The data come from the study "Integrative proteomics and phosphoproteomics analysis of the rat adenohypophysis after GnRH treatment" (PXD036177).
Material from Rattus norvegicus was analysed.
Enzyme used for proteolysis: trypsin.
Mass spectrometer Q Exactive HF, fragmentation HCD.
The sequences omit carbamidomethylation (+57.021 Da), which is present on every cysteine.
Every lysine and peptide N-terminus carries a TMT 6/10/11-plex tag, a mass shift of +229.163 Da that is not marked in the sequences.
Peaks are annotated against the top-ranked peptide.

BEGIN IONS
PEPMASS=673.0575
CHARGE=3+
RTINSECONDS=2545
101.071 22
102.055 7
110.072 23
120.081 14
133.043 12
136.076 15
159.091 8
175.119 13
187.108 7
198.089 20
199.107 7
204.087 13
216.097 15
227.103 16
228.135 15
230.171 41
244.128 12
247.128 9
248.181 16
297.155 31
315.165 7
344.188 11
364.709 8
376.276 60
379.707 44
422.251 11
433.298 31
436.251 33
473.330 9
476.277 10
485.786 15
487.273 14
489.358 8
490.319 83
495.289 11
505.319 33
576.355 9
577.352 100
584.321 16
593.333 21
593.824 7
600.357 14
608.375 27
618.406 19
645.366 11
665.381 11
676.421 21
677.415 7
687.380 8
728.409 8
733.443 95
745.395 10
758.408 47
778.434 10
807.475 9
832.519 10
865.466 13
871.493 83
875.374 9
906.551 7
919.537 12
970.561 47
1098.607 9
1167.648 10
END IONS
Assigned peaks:
376.276,y1 +K
433.298,y2 +G
490.319,y3 +G
577.352,y4 +S
676.421,y5 +V
733.443,y6 +G
832.519,y7 +V
919.537,y8 +S
476.277,b2 +VM(ox)
758.408,b5 +PNA
871.493,b6 +I
970.561,b7 +V
1167.648,b9-H2O
187.108,int. SV
198.089,int. QS-H2O
216.097,int. QS
228.135,int. VQ
244.128,int. SVG
297.155,int. VQS-H2O
315.165,int. VQS
101.071,Imm-Q
230.171,tag ion
Possible peptides: {"VM(ox)PNAIVQSVGVSGGK": "very strong, 99%"}
Mods: oxidation on M2 | Chemical formula: C82[13C]8H155N21[15N]2O26S | Monoisotopic mass: 2016.1443 Da | Mass error: +3.1 ppm | Share of listed intensity explained: 57% | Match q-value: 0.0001 | Protein match: Apoptosis-inducing factor 1, mitochondrial (Aifm1, Q9JM53) | Position in protein: 362-377 | Measured neutral mass: 2016.151 Da